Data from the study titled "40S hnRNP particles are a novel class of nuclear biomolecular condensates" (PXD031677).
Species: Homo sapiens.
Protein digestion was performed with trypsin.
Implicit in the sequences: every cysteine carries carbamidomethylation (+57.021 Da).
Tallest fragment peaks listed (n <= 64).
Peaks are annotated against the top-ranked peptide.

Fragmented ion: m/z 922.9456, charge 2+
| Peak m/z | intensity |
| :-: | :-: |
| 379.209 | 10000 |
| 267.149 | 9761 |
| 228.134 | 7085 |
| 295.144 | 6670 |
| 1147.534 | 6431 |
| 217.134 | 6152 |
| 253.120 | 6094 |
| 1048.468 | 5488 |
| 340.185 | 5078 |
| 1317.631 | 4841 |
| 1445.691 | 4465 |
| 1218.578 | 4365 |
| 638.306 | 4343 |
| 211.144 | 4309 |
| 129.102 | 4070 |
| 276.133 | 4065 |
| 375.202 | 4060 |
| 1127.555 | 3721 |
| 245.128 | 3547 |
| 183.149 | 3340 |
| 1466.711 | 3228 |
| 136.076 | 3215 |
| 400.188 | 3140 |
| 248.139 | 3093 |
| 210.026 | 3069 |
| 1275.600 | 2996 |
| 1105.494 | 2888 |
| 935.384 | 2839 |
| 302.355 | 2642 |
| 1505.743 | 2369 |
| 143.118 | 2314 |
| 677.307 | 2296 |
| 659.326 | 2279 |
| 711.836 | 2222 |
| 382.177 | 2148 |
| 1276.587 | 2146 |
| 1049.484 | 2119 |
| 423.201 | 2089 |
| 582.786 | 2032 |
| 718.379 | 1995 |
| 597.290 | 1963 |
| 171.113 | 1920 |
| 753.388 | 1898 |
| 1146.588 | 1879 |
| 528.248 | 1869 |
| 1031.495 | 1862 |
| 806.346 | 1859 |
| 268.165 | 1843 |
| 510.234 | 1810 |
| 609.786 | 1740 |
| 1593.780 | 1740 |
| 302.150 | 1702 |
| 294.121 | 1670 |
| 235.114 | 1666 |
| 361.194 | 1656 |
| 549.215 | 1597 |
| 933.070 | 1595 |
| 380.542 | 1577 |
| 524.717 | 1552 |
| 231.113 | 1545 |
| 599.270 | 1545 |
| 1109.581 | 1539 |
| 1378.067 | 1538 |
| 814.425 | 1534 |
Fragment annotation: 253.120 y2, 400.188 y3, 528.248 y4, 171.113 b2, 268.165 b3, 1105.494 b10, 1218.578 b11, 609.786 b11^2+, 1317.631 b12, 659.326 b12^2+, 1445.691 b13, 382.177 y3-H2O, 510.234 y4-H2O, 143.118 a2, 302.150 internal PFG, 375.202 internal VQF, 423.201 internal QFF, 549.215 internal PFGCS, 677.307 internal PFGCSK
Best hit: GLPFGCSKEEIVQFFS (0.90)
Modifications: only the fixed ones
Calculated mass: 1843.8815 Da
Mass error: -2.6 ppm
Intensity explained: 27%
Neutral mass: 1843.877 Da
Specificity: one end was not made by the enzyme